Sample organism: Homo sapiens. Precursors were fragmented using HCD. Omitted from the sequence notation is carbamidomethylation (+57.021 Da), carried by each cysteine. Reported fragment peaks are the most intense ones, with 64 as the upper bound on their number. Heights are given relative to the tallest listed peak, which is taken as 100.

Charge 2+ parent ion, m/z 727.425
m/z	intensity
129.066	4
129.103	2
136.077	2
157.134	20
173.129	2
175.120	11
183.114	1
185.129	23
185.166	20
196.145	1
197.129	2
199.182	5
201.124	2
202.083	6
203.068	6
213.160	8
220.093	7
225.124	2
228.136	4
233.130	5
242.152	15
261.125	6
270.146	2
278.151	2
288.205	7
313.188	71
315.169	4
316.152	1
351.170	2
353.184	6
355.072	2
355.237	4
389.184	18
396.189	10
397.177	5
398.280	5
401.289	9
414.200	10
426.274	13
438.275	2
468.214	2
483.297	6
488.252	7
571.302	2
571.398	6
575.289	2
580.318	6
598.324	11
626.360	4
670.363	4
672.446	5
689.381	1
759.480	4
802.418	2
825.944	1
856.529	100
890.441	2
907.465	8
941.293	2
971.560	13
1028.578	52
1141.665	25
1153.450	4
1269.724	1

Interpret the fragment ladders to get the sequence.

The precursor's neutral mass is 1452.835 Da, given m/z 727.425 and charge 2+.

The y ladder begins at 19.018 (water plus a proton) and is read from the C-terminus:
y1 175.120: +156.102 = R
y2 288.205: +113.085 = L/I
y3 401.289: +113.084 = L/I
y5 571.398: +170.109 = a gap consistent with A + V, or G + L/I
y6 672.446: +101.048 = T
y7 759.480: +87.034 = S
y8 856.529: +97.049 = P
y9 971.560: +115.031 = D
y10 1028.578: +57.018 = G
y11 1141.665: +113.087 = L/I
y12 1269.724: +128.059 = Q
Whole peptide (MH+) minus the last y ion: 184.12 = a gap consistent with A + L/I

b series read N-terminus first; origin at a proton (1.007):
b2 185.129: +184.122 = a gap consistent with A + L/I
b3 313.188: +128.059 = Q
b4 426.274: +113.086 = L/I
b5 483.297: +57.023 = G
b6 598.324: +115.027 = D

These singly charged ions give only part of the sequence: [184.122]QLGDPST[170.109]LLR. L stands for leucine or isoleucine, which have the same mass.

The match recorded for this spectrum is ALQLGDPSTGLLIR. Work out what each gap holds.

AL accounts for the 184.122 gap (calc. 184.121).
GL accounts for the 170.109 gap (calc. 170.106).
The whole peptide comes to 1452.830 Da, against 1452.835 measured.

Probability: 99%
Fragment assignments: 157.134 a2, 175.120 y1, 185.129 b2, 242.152 int(LQ), 288.205 y2, 313.188 b3, 355.237 int(LQL), 398.280 a4, 401.289 y3, 414.200 int(QLGD), 426.274 b4, 483.297 b5, 571.398 y5, 580.318 b6-H2O, 598.324 b6, 626.360 y12-H2O++, 672.446 y6, 759.480 y7, 856.529 y8, 971.560 y9, 1028.578 y10, 1141.665 y11, 1269.724 y12